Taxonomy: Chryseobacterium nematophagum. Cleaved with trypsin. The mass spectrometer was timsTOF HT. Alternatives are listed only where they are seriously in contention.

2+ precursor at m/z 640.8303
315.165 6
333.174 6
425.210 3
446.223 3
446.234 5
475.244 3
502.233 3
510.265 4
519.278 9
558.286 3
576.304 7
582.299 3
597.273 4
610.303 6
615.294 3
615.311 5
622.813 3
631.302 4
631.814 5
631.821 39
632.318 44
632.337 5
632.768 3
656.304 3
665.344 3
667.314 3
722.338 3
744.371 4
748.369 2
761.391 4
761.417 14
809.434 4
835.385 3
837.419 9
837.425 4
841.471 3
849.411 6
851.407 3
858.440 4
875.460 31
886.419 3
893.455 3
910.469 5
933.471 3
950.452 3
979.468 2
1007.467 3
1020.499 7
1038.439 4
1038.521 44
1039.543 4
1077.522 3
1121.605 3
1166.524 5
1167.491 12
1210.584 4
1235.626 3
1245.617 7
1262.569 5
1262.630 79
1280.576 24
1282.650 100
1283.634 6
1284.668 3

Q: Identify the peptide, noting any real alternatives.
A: ELYNKNSVEGK (very high)

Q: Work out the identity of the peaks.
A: 315.165 y3-H2O | 333.174 y3 | 425.210 b7²⁺ | 502.233 b4-H2O | 519.278 y5 | 576.304 y10²⁺ | 615.311 y6-H2O | 631.821 p-H2O²⁺ | 632.318 p-NH3²⁺ | 744.371 b6-H2O | 761.417 y7 | 849.411 b7 | 858.440 y8-NH3 | 875.460 y8 | 1038.521 y9 | 1077.522 b9